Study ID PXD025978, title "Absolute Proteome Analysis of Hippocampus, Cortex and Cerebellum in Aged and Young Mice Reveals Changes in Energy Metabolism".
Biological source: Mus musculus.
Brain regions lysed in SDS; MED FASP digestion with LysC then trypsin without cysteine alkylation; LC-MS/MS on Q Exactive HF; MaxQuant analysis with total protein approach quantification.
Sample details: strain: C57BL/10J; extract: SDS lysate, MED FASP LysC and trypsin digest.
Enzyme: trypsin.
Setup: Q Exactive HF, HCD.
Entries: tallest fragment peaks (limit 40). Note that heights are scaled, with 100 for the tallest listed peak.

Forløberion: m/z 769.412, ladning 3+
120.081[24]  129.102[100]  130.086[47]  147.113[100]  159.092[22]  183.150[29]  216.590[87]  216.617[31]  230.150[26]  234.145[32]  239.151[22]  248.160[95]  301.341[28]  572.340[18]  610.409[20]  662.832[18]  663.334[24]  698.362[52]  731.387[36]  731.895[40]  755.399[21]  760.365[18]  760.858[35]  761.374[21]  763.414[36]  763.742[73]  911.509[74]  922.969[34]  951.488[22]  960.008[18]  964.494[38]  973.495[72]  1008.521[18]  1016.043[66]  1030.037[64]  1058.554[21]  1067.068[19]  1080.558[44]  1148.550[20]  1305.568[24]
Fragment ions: 120.081 (b2-NH3^2), 129.102 (y1-H2O), 130.086 (y1-NH3), 147.113 (y1), 159.092 (imm(W)), 230.150 (y2-H2O), 239.151 (b2-NH3), 248.160 (y2), 572.340 (y5-H2O), 610.409 (b5), 698.362 (y12^2), 763.414 (p-H2O^3), 763.742 (p-NH3^3), 911.509 (b7), 922.969 (b15^2), 964.494 (b16-H2O^2), 973.495 (b16^2), 1030.037 (b17^2), 1080.558 (b18^2)
Best match: VRIQIWDTAGQERYQTITK - probable, 90%
Formula: C102H164N30O31 | Monoisotopic mass: 2305.2179 Da | Explained intensity: 60% | Bond coverage: 6 of 18 | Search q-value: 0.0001 | Species: Mus musculus | Observed mass: 2305.214 Da